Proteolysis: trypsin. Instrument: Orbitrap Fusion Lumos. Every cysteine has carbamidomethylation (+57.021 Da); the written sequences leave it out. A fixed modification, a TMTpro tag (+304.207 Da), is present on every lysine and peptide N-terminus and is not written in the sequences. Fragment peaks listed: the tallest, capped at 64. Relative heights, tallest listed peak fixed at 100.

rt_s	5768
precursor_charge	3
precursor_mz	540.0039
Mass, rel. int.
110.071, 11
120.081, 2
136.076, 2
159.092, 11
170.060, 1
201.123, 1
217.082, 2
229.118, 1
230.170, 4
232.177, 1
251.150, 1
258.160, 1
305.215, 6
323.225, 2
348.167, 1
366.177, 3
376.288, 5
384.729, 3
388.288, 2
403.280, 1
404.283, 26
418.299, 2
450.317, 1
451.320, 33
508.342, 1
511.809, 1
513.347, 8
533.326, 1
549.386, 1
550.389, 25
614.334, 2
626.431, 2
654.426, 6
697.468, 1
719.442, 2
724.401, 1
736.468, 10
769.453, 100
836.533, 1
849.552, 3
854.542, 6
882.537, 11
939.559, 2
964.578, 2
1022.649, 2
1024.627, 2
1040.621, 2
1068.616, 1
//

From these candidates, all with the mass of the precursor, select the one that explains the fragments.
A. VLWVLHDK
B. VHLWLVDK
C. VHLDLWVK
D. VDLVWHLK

Result: C, VHLDLWVK. Matched b and y ions stand at 2 for A, 4 for B, 10 for C and 2 for D.

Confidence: 0.99
Peak assignments:
451.32,y1
550.39,y2
736.47,y3
849.55,y4
964.58,y5
404.28,b1
654.43,b3
769.45,b4
882.54,b5
1068.62,b6
719.44,y3-NH3
376.29,a1
513.35,a2
626.43,a3
854.54,a5
1040.62,a6
201.12,internal-LD-CO
229.12,internal-LD
251.15,internal-HL
366.18,internal-HLD
110.07,immonium H
159.09,immonium W
305.22,cleaved tag